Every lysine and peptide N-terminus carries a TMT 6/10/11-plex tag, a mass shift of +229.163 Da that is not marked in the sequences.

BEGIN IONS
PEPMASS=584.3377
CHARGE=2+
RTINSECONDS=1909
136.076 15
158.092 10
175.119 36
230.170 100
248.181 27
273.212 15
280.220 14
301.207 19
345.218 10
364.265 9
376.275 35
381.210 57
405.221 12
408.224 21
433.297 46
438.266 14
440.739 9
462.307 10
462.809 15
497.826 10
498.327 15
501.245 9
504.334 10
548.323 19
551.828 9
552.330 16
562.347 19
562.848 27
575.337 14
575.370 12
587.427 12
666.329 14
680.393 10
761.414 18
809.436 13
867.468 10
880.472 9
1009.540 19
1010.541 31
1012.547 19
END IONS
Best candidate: AHLEEALR (0.99)
Mods: only the fixed ones
Molecular formula: C48[13C]4H87N14[15N]O15
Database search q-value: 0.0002
Protein: Golgin-245 (Golgin245, Q9W1R3)
Neutral mass: 1166.661 Da
Order not fixed by the main ion series: L3-E4
Assignments: y1 = 175.12 | y7 = 867.47 | b1 = 301.21 | b2 = 438.27 | b4 = 680.39 | b5 = 809.44 | b5^2 = 405.22 | b6 = 880.47 | b6^2 = 440.74 | y1-17 = 158.09 | a1 = 273.21 | precursor-18^2 = 575.34 | tag ion = 230.17

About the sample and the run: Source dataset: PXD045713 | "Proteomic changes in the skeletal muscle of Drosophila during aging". Taxon: Drosophila melanogaster. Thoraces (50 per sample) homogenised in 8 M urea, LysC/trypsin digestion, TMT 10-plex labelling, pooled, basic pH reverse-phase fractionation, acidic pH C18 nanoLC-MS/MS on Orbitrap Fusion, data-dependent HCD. Experimental condition: run type: fraction series; strain: w1118; material: thorax (skeletal muscle), male; mixed conditions: age 1 week and 8 weeks; fraction: 12. Protein cleavage by trypsin. Spectra were acquired by HCD fragmentation; the instrument was Orbitrap Fusion.